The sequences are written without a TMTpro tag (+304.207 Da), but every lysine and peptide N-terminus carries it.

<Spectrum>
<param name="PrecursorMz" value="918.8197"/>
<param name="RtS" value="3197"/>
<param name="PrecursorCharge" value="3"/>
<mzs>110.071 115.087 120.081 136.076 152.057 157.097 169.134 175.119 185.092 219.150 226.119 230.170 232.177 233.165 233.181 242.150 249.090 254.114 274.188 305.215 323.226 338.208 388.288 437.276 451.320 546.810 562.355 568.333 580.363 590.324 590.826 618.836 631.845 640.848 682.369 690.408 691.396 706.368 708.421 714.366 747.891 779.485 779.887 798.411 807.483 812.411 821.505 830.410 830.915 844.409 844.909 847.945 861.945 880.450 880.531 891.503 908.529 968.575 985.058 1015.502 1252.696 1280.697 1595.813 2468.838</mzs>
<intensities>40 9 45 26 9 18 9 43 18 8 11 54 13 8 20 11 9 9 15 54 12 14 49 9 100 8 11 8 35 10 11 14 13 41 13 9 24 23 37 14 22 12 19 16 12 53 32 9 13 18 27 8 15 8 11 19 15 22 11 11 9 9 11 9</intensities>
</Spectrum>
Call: RQAFTPSSTMM[+15.9949]EVFLQEK, low, 55%; RQAFTPSSTM[+15.9949]MEVFLQEK, low, 45%
Too few site-determining ions to place the modification firmly.
Fragment matches for the first candidate: 120.081 (immonium F), 157.097 (int(PS-CO)), 185.092 (int(PS)), 242.150 (int(LQ)), 305.215 (intact tag), 451.320 (y1), 546.810 (b7++), 562.355 (y2-H2O), 580.363 (y2), 590.324 (b8++), 590.826 (b8++ M+1), 631.845 (b9-H2O++), 640.848 (b9++), 690.408 (y3-H2O), 691.396 (y3-NH3), 706.368 (b10++), 708.421 (y3), 779.485 (a4), 779.887 (b11++), 807.483 (b4), 821.505 (y4), 844.409 (b12++), 844.909 (b12++ M+1), 880.531 (a5), 891.503 (b5-NH3), 908.529 (b5), 968.575 (y5), 1015.502 (b15-NH3++), 1252.696 (a9), 1280.697 (b9)

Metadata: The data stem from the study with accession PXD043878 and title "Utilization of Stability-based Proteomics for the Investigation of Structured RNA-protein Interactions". Taxon: Homo sapiens. Recorded for this sample: strain: LNCaP; material: nuclear lysate. Cleaved with trypsin. Fragment spectra were generated by HCD and measured on Orbitrap Exploris 480.